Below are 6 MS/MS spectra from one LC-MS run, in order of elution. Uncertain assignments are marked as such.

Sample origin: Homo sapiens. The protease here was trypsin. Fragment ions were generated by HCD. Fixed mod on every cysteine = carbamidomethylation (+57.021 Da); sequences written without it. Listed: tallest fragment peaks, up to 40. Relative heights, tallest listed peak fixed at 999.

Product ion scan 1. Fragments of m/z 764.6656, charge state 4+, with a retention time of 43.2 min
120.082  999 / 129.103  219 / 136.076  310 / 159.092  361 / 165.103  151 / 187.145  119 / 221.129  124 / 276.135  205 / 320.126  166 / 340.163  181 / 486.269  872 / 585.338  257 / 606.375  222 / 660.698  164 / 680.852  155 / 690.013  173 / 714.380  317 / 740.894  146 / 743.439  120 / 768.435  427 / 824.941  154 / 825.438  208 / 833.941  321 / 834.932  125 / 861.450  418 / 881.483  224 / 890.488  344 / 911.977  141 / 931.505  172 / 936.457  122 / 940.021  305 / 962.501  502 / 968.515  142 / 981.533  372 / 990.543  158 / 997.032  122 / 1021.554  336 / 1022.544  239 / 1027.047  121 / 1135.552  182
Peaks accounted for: 486.269: y5, 585.338: y6 +V, 714.380: y7 +E, 861.450: y8 +F, 962.501: y9 +T, 606.375: b5, 833.941: b15²⁺, 890.488: b16²⁺ +I, 940.021: b17²⁺ +V, 990.543: b18²⁺ +T, 660.698: b18³⁺, 129.103: y1-H2O, 824.941: b15-H2O²⁺, 881.483: b16-H2O²⁺, 931.505: b17-NH3²⁺, 981.533: b18-H2O²⁺, 340.163: int. PGNA, 120.082: immonium F, 825.438: b15-H2O²⁺ isotope
Possible sequences:
  KLQHVPGTQPHLDQSIVTITFEVPGNAK with an M+1 precursor - probable
Theoretical neutral mass: 3053.6298 Da; Neutral mass: 3054.633 Da (M+1 peak); Residues the ladder does not order: K1-V5, P6-S15, P24-K28

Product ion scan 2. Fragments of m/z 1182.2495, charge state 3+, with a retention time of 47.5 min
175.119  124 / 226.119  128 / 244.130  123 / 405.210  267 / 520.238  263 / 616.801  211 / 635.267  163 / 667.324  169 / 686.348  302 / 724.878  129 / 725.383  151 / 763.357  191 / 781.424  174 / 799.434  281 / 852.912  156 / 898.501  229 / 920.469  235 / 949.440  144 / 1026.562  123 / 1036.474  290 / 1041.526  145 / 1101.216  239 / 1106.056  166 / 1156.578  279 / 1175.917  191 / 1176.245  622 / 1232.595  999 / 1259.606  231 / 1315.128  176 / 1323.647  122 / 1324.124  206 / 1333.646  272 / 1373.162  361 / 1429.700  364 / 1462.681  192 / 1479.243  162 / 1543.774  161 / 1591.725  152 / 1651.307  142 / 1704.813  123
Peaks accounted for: 175.119: y1 +R, 405.210: y3 +TE, 520.238: y4 +D, 635.267: y5 +D, 763.357: y6 +K, 949.440: y7 +W, 1036.474: y8 +S, 1232.595: y10 +PV, 616.801: y10²⁺, 1333.646: y11 +T, 667.324: y11²⁺, 1462.681: y12 +E, 1591.725: y13 +E, 1704.813: y14 +L, 852.912: y14²⁺, 1259.606: y21²⁺, 1373.162: y23²⁺ +VQ, 1429.700: y24²⁺ +I, 1479.243: y25²⁺ +V, 244.130: b2 +DK, 686.348: b6, 799.434: b7 +I, 898.501: b8 +V, 1026.562: b9 +Q, 724.878: b13²⁺, 781.424: b14²⁺ +L, 920.469: b16²⁺ +YD, 1041.526: b18²⁺ +LE, 1106.056: b19²⁺ +E, 1156.578: b20²⁺ +T, 226.119: b2-H2O, 1175.917: precursor-H2O³⁺, 1176.245: precursor-NH3³⁺, 725.383: b13²⁺ isotope
Possible sequences:
  DKSQQVIVQGVHELYDLEETPVSWKDDTER with an M+1 precursor - probable
Theoretical neutral mass: 3542.7165 Da; Neutral mass: 3543.727 Da (M+1 peak); Residues the ladder does not order: D1-K2, S3-Q5, G10-E13, Y15-D16, P21-V22, T28-E29

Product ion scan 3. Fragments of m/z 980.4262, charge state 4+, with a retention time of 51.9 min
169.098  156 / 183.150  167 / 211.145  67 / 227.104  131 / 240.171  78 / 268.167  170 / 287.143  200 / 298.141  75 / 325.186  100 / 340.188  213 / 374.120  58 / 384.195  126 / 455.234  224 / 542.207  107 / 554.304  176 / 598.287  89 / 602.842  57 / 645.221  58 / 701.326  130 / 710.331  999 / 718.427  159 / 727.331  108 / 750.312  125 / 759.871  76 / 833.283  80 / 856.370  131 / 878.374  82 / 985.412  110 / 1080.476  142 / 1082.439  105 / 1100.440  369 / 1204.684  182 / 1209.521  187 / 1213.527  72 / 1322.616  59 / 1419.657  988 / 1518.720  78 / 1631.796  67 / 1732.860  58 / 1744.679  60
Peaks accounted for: 750.312: y6, 878.374: y7 +Q, 1080.476: y9 +TT, 1209.521: y10 +E, 1322.616: y11 +I, 1419.657: y12 +P, 710.331: y12²⁺, 1518.720: y13 +V, 759.871: y13²⁺, 1631.796: y14 +L, 701.326: y12-H2O²⁺, 169.098: int. PA, 183.150: int. LP-CO, 211.145: int. LP, 227.104: int. PE, 268.167: int. PAV, 298.141: int. PAE, 325.186: int. PAVG, 340.188: int. PEL, 374.120: int. DEE
Possible sequences:
  M[Oxidation]LPAVGSADEEEDPAEEDCPELVPIETTQSEEEEK - uncertain
Neutral mass: 3917.676 Da

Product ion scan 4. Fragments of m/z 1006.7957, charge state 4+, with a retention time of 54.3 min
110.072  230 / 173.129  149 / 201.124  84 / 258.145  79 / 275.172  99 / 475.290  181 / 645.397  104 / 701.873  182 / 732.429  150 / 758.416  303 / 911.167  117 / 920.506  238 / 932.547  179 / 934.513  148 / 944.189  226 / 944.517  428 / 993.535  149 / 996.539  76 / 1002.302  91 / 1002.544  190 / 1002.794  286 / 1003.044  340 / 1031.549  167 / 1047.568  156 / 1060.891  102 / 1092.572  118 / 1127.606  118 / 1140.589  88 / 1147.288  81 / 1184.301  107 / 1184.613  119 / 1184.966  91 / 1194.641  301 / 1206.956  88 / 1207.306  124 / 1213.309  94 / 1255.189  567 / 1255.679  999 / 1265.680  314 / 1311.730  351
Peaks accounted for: 275.172: y2 +QK, 475.290: y4 +SL, 645.397: y6 +GI, 732.429: y7 +S, 932.547: y9 +SL, 1047.568: y10 +D, 1194.641: y11 +F, 1265.680: y12 +A, 701.873: y13²⁺ +H, 758.416: y14²⁺ +L, 201.124: b2 +SI, 934.513: b17²⁺, 1255.189: b23²⁺, 1311.730: b24²⁺ +L, 920.506: b25³⁺ +H, 944.189: b26³⁺ +A, 1031.549: b28³⁺ +FD, 258.145: y2-NH3, 1255.679: y23-NH3²⁺, 173.129: a2, 1002.302: precursor-H2O⁴⁺, 1002.544: precursor-NH3⁴⁺, 110.072: immonium H, 944.517: b26³⁺ isotope, 1002.794: precursor-NH3⁴⁺ isotope, 1003.044: precursor-NH3⁴⁺ 2nd isotope
Possible sequences:
  SINGLGQILETQRSRVDLSNVLDLHAFDSLSGISLQK - probable
Theoretical neutral mass: 4023.1389 Da; Precursor mass error: +3.7 ppm; Neutral mass: 4023.154 Da; Residues the ladder does not order: S1-I2, N3-D17, L18-D23, S29-L30, G32-I33, S34-L35, Q36-K37

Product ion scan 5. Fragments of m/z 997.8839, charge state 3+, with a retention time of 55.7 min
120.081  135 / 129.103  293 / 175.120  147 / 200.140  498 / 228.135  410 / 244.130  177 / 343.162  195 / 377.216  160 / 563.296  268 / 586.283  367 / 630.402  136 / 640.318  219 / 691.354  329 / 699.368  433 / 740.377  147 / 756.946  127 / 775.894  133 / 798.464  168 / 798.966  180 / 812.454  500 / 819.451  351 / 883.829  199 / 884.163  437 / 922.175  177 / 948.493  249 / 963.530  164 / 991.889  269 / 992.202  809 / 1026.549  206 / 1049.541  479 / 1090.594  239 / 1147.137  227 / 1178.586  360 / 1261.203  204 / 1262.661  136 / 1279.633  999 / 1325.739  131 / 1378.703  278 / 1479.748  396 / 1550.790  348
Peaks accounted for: 175.120: y1 +R, 377.216: y3 +TT, 563.296: y4 +W, 691.354: y5 +Q, 819.451: y6 +K, 948.493: y7 +E, 1049.541: y8 +T, 1178.586: y9 +E, 1279.633: y10 +T, 640.318: y10²⁺, 1378.703: y11 +V, 1479.748: y12 +T, 740.377: y12²⁺, 1550.790: y13 +A, 775.894: y13²⁺, 1026.549: y17²⁺, 1090.594: y18²⁺ +K, 1147.137: y19²⁺ +L, 1261.203: y21²⁺ +DI, 883.829: y22³⁺ +K, 922.175: y23³⁺ +D, 228.135: b2 +NL, 343.162: b3 +D, 586.283: b5 +KD, 699.368: b6 +I, 812.454: b7 +L, 756.946: b13²⁺, 798.464: b14-H2O²⁺, 963.530: b17-NH3²⁺, 200.140: a2, 992.202: precursor-NH3³⁺, 244.130: int. DK, 120.081: immonium F, 798.966: b14-H2O²⁺ isotope, 884.163: y22³⁺ isotope
Possible sequences:
  NLDKDILKQLFIATVTETEKQWTTR - secure
Theoretical neutral mass: 2990.6077 Da; Precursor mass error: +7.4 ppm; Protein match: Zinc-regulated GTPase metalloprotein activator 1A (ZNG1A, Q9BRT8); Neutral mass: 2990.630 Da; Residues the ladder does not order: N1-L2, Q9-I12

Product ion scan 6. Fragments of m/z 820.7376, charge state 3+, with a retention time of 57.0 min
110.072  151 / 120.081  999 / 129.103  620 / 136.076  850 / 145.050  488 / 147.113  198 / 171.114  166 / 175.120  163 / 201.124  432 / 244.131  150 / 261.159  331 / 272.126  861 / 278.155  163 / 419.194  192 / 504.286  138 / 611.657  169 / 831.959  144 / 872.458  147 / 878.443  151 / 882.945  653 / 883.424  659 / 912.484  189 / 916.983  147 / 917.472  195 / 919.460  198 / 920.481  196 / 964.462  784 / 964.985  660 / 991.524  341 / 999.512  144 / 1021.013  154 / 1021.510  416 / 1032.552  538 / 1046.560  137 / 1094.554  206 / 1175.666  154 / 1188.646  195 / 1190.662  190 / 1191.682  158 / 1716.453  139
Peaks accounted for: 147.113: y1 +K, 278.155: y2 +M, 919.460: y8, 1032.552: y9 +I, 1188.646: y11 +GV, 882.945: y16²⁺, 964.462: y17²⁺ +Y, 1021.013: y18²⁺ +L, 1094.554: y19²⁺ +F, 272.126: b3 +DGV, 419.194: b4 +F, 129.103: y1-H2O, 244.131: a3, 261.159: int. FL, 120.081: immonium F, 136.076: immonium Y, 1021.510: y18²⁺ isotope
Possible sequences:
  DGVFLYFEDNAGVIVNNKGEMK with an M+1 precursor - probable
Theoretical neutral mass: 2458.1839 Da; Protein match: Large ribosomal subunit protein uL14 (RPL23, P62829); Neutral mass: 2459.191 Da (M+1 peak); Residues the ladder does not order: D1-V3, F7-A11, G12-V13, V15-E20